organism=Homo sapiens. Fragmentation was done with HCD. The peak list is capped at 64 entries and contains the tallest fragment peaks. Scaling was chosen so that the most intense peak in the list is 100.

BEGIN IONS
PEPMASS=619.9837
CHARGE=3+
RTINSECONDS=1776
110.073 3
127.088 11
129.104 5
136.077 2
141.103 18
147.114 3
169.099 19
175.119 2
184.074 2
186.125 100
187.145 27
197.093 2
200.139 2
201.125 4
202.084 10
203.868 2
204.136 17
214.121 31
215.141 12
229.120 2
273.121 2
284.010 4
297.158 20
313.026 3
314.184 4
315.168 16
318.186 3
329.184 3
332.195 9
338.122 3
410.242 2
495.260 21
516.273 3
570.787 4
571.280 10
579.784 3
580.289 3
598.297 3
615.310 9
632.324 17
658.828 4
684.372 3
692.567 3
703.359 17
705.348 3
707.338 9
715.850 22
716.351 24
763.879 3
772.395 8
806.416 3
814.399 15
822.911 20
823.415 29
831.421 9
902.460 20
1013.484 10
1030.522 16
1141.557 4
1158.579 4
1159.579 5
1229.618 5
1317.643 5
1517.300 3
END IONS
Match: NVTLNSAQQAQAHYQGK
Reliability: firm
Modified residues: none | Theoretical neutral mass: 1856.9129 Da | Explained intensity: 85% | Bonds covered: 15 of 16 | Source protein: Zinc finger matrin-type protein 3 (ZMAT3, Q9HA38) | Position in protein: 76-92 | Taxon: Homo sapiens
Fragment annotation:
y1 147.114
y2 204.136
y3 332.195
y4 495.260
y5 632.324
y6 703.359
y7 831.421
y8 902.460
y9 1030.522
y10 1158.579
y10^2 579.784
y11 1229.618
y11^2 615.310
y12^2 658.828
y13^2 715.850
y14^2 772.395
y15^2 822.911
b2 214.121
b3 315.168
b14^2 763.879
y1-H2O 129.104
y3-H2O 314.184
y7-NH3 814.399
y9-NH3 1013.484
y10-NH3 1141.557
y10-NH3^2 571.280
y13-NH3^2 707.338
b2-NH3 197.093
b3-H2O 297.158
b4-H2O 410.242
a2 186.125
int NS-H2O 184.074
int TL-CO 187.145
int VT 201.125
int NS 202.084
int TL 215.141
int NSA 273.121
int TLN 329.184
immonium H 110.073
immonium Y 136.077
y10^2 isotope 580.289
y13^2 isotope 716.351
y15^2 isotope 823.415
y10 isotope 1159.579